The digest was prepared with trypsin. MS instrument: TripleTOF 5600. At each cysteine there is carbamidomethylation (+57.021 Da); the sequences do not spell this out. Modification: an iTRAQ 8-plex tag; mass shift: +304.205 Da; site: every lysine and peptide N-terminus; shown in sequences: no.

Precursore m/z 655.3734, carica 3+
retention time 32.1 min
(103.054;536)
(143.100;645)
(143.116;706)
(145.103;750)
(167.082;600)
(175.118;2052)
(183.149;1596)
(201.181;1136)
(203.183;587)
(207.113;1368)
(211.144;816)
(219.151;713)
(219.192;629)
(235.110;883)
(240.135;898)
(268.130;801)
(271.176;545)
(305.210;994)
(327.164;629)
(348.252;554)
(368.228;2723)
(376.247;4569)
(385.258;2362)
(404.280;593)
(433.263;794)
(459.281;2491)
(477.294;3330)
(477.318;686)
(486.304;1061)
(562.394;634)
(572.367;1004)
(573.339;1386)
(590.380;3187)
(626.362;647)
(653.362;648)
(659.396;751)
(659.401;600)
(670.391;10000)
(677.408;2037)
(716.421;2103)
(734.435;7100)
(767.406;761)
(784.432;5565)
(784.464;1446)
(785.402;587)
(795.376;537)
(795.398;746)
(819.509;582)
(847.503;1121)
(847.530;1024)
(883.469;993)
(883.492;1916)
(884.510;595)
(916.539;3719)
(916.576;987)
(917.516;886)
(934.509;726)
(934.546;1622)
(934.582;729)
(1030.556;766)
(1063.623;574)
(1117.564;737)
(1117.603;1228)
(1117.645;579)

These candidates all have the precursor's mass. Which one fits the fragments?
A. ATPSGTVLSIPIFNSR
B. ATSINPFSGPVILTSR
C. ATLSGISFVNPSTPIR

Answer: C, ATLSGISFVNPSTPIR.

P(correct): 99%
What each peak is:
* 175.118 = y(1)
* 183.149 = int(PI-CO)
* 211.144 = int(PI)
* 271.176 = y(2)-NH3
* 305.210 = cleaved tag
* 348.252 = a(1)
* 368.228 = y(3)-NH3
* 376.247 = b(1)
* 385.258 = y(3)
* 459.281 = b(2)-H2O
* 477.294 = b(2)
* 486.304 = y(4)
* 562.394 = a(3)
* 572.367 = b(3)-H2O
* 573.339 = y(5)
* 590.380 = b(3)
* 653.362 = y(6)-NH3
* 659.401 = b(4)-H2O
* 670.391 = y(6)
* 677.408 = b(4)
* 716.421 = b(5)-H2O
* 734.435 = b(5)
* 767.406 = y(7)-NH3
* 784.432 = y(7)
* 847.530 = b(6)
* 883.492 = y(8)
* 916.539 = b(7)-H2O
* 934.546 = b(7)
* 1030.556 = y(9)
* 1063.623 = b(8)-H2O
* 1117.603 = y(10)